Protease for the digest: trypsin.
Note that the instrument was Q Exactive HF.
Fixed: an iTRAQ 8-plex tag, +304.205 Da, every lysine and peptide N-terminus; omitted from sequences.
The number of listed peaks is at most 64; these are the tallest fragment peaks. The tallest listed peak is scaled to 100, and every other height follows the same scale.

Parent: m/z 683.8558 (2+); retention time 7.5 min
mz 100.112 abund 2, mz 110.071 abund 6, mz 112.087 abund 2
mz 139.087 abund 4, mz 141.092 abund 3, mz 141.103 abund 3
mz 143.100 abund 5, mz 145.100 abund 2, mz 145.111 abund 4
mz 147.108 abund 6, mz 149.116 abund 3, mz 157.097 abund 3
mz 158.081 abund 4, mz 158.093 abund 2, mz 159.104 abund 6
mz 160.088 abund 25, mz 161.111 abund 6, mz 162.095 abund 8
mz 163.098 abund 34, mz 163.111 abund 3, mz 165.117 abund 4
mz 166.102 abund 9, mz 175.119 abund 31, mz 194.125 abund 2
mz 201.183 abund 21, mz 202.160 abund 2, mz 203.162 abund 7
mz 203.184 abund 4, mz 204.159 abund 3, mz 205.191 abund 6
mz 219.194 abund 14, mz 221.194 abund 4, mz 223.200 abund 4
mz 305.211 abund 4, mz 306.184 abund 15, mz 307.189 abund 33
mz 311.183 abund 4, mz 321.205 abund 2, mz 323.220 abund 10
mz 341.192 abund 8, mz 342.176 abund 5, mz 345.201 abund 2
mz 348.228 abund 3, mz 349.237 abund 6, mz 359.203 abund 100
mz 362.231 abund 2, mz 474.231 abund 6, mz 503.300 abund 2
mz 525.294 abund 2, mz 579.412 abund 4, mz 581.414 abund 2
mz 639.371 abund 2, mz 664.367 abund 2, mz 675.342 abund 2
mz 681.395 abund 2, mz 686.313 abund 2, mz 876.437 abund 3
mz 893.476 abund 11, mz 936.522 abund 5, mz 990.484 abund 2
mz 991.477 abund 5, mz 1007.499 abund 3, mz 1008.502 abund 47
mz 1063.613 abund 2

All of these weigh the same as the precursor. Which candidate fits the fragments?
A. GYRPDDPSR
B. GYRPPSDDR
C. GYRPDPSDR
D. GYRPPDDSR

Which one? A, GYRPDDPSR. Compare the matched b and y ions: 9 for A, 5 for B, 7 for C and 5 for D.

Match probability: 99%
Interpreted peaks: 112.09 [immonium R-NH3], 158.09 [y1-NH3], 175.12 [y1], 305.21 [cleaved tag], 341.19 [y3-H2O], 342.18 [y3-NH3], 359.20 [y3], 362.23 [b1], 474.23 [y4], 525.29 [b2], 664.37 [b3-NH3], 675.34 [prec-NH3 2+], 681.40 [b3], 686.31 [y6], 876.44 [b5-NH3], 893.48 [b5], 990.48 [b6-H2O], 991.48 [b6-NH3], 1008.50 [b6]